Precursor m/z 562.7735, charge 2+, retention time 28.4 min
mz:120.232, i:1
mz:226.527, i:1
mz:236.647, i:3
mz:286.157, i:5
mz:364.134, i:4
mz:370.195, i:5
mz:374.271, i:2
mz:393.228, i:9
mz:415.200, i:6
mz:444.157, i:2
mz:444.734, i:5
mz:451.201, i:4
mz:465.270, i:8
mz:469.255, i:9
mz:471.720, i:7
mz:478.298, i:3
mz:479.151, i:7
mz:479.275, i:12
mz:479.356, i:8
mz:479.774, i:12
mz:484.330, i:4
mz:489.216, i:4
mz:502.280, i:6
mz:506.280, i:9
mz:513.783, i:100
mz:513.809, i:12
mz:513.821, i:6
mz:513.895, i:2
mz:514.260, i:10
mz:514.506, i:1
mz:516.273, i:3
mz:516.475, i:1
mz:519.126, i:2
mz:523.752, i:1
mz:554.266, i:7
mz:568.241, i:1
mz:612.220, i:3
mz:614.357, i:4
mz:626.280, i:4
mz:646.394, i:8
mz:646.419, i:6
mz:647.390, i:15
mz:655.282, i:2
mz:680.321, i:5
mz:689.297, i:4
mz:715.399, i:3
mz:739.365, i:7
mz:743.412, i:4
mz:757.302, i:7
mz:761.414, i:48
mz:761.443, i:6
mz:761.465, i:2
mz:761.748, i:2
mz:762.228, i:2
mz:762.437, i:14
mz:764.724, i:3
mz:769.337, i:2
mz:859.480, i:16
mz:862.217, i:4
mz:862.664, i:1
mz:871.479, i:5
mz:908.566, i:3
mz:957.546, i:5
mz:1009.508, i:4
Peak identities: 646.39 = y6, 761.41 = y7 +D, 957.55 = y9 +PV, 479.28 = y9^2+, 364.13 = b3 +S(+79.97)PV, 479.15 = b4 +D, 484.33 = y4-H2O, 743.41 = y7-H2O, 626.28 = b7-H3PO4, 739.37 = b8-H3PO4, 513.78 = prec-H3PO4^2+, 554.27 = prec-NH3^2+, 479.77 = y9^2+ M+1
Call: S(+79.97)PVDSGTILR
Probability: 0.98
Modified residues: phosphorylation on S1; Formula: C44H78N13O19P; Calculated mass: 1123.5275 Da; Precursor mass error: +4.4 ppm; Share of listed intensity explained: 47%; Bonds covered: 3 of 9; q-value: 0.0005; Source protein: Centromere protein F (CENPF, P49454); Organism: Homo sapiens; Precursor neutral mass: 1123.532 Da

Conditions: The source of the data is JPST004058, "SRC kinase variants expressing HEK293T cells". This sample is of Homo sapiens origin. Sample details: strain: HEK293T; material: cell lysate; extract: TiO2 phosphopeptide enrichment; genotype: GFP only (control). Protein cleavage by trypsin.